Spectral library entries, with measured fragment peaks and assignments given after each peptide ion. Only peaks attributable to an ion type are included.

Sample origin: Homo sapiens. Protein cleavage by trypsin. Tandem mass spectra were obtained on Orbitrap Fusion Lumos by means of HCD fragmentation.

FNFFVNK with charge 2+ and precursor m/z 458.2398
120.081	1000 imm F
129.102	149 y1-H2O+
130.086	43 y1-NH3+
147.112	54 y1+
234.123	36 a2+
244.128	40 y2-NH3+
245.092	59 b2-NH3+
261.155	154 y2+
262.118	121 b2+
267.149	37 FF-CO internal
295.144	55 FF internal
360.223	66 y3+
507.290	57 y4+
654.361	39 y5+
768.399	32 y6+
ID confidence: secure, 99%